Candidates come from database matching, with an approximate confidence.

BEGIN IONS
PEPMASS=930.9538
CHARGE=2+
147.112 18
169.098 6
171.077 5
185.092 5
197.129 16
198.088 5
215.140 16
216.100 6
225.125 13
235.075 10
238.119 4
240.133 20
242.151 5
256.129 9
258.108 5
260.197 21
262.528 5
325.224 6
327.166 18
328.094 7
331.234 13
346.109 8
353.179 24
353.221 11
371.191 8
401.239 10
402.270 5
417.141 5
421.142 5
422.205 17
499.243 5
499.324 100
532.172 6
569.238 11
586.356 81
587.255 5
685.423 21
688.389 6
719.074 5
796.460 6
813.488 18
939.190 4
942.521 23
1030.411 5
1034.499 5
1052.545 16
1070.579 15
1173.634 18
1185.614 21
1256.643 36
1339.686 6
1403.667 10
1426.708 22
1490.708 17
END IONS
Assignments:
147.11  y1
260.20  y2
331.23  y3
402.27  y4
499.32  y5
586.36  y6
685.42  y7
813.49  y8
942.52  y9
1070.58  y10
1185.61  y11
1256.64  y12
1403.67  y13
1490.71  y14
371.19  b3
796.46  y8-17
1339.69  y13-64
1426.71  y14-64
225.13  b2-18
353.18  b3-18
587.26  b5-18
1030.41  b9-18
215.14  a2
169.10  int(PA)
185.09  int(SP)
198.09  int(QS-18)
216.10  int(QS)
235.08  int(SM(ox))
238.12  int(SPA-18)
240.13  int(PAA)
242.15  int(LQ)
256.13  int(SPA)
258.11  int(QE)
327.17  int(SPAA)
Candidates: {"ELQSM(ox)ADQEQVSPAAIK": "99%"}
Modified residues: oxidation on M5
Formula: C77H129N21O30S
Calculated monoisotopic mass: 1859.8935 Da
Error: -0.2 ppm
Intensity explained: 78%
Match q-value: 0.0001
Source protein: Pyrroline-5-carboxylate reductase 1, mitochondrial (PYCR1, P32322)
Protein's organism: Homo sapiens
Order not shown by the fragments: E1-Q3

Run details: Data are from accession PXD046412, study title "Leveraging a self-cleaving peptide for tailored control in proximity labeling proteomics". The sample analysed here came from Homo sapiens. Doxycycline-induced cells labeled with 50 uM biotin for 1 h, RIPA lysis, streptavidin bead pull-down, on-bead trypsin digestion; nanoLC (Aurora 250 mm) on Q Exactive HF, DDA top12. Recorded for this sample: material: cells; extract: streptavidin pull-down of biotinylated proteins. For digestion, trypsin was used. The instrument in this experiment was Q Exactive HF. Multiply charged fragments may be listed at their singly charged m/z, since the data were charge-deconvoluted.